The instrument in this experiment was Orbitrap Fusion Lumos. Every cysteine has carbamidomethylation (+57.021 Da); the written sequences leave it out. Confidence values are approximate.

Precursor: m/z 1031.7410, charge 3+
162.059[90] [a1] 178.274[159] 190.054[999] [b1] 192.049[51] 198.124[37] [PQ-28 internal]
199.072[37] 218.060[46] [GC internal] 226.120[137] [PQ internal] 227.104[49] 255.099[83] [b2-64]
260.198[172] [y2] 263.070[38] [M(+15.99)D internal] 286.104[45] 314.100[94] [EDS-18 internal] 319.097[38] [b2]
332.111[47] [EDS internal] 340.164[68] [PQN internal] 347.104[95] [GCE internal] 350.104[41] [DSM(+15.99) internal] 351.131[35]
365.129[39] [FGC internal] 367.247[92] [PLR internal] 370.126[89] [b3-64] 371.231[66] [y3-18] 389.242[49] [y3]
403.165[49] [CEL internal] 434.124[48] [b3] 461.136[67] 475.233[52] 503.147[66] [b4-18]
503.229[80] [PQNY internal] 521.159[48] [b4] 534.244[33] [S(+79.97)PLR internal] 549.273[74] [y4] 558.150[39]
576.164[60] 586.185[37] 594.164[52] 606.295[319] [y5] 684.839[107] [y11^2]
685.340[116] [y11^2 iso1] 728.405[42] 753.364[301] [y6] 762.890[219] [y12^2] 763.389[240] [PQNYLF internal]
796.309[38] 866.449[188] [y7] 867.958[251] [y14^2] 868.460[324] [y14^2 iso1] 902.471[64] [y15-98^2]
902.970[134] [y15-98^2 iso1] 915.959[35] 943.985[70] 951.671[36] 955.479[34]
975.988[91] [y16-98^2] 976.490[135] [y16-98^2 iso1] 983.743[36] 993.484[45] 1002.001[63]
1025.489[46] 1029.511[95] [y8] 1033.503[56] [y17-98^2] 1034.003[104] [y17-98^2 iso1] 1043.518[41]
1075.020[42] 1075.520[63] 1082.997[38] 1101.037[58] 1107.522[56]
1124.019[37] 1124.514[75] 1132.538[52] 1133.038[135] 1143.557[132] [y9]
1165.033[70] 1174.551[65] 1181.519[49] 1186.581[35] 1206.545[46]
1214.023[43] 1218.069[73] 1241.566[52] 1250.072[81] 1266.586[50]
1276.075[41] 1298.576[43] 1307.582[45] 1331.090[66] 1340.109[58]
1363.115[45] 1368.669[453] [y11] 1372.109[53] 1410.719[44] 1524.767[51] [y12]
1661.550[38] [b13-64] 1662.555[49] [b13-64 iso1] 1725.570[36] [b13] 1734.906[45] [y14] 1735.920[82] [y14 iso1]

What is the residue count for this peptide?
24 residues long.

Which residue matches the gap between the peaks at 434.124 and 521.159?
The residue mass of serine (S) is 87.032, which matches the gap of 87.035.

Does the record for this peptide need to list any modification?
Yes: acetylation on the N-terminus, oxidation on M1, oxidation on M5, oxidation on M7, oxidation on M9 and phosphorylation on S10.

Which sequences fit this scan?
{"(+42.01)-M(+15.99)EDSM(+15.99)DM(+15.99)DM(+15.99)S(+79.97)PLRPQNYLFGCELK": "99%"}

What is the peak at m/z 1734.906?
The ion at m/z 1734.906 is y14, corresponding to the last 14 residues (PLRPQNYLFGCELK), charge 1+.

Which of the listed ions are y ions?
y2, y3, y4, y5, y6, y7, y8, y9, y11, y12 and y14.

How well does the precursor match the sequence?
The calculated m/z equals 1031.7400; accordingly, the error equals +0.9 ppm.